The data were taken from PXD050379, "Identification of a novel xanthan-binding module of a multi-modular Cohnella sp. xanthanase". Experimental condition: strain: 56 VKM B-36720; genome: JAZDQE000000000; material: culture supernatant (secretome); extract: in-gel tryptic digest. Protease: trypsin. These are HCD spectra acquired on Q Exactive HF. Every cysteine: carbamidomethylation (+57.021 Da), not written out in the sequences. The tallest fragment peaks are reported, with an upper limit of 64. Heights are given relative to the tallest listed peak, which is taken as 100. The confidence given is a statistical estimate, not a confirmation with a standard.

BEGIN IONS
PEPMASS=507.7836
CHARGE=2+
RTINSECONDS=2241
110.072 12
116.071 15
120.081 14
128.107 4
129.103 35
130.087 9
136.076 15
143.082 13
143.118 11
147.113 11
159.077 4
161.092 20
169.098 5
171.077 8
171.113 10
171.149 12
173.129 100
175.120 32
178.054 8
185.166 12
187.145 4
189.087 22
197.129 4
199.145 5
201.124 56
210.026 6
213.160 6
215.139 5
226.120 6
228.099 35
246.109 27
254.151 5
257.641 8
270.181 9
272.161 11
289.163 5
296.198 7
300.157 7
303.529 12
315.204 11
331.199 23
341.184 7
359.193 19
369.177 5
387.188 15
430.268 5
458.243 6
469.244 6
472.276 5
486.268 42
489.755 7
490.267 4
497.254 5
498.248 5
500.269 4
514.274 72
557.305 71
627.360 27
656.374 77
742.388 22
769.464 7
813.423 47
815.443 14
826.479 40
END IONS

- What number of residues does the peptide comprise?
  10 residues long.

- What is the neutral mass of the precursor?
  1013.553 Da = 2 × (m/z − 1.00728).

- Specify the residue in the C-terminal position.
  Arginine [R].

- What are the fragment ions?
  a2 (161.092); b2-H2O (171.077); y1 (175.120); b2 (189.087); b3-H2O (228.099); b3 (246.109); internal-TGL-H2O (254.151); internal-GLV (270.181); internal-TGL (272.161); a4 (331.199); b4-H2O (341.184); b4 (359.193); y4-NH3 (469.244); y4 (486.268); y5 (557.305); y6 (656.374); y7 (769.464); y8 (826.479)

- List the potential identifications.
  STGLVAPVDR [high, 99%]

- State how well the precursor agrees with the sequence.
  The m/z calculates to 507.7826, so the error is +2.1 ppm.

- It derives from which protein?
  3-isopropylmalate dehydratase small subunit (leuD, A0ABT6TFF3, Cohnella hashimotonis), residues 7 to 16.